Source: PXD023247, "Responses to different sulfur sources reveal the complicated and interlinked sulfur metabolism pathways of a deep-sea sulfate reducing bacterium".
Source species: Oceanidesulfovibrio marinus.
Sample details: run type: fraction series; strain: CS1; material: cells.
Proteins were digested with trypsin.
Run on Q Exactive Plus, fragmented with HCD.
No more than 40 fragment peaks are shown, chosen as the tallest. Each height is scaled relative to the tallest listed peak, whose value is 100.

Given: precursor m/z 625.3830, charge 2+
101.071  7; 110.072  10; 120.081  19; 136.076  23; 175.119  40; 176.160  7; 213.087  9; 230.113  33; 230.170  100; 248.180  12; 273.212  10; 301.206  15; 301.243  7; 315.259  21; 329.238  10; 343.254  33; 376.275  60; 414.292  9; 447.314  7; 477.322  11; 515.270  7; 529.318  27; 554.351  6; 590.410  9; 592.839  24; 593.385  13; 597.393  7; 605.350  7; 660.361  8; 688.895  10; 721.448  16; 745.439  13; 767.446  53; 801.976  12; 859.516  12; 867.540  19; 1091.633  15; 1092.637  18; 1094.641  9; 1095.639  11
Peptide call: (+229.16)-ALDMITK(+229.16)
Certainty: 0.99
PTMs: a TMT 6/10/11-plex tag on the N-terminus and a TMT 6/10/11-plex tag on K7
Error: -0.2 ppm
Matched intensity: 36%
Cleavages seen: 6 of 6
Precursor neutral mass: 1248.751 Da
Assigned peaks:
mz,ion
230.170,intact tag
273.212,a1
301.206,b1
376.275,y1
414.292,b2
477.322,y2
529.318,b3
590.410,y3
660.361,b4
721.448,y4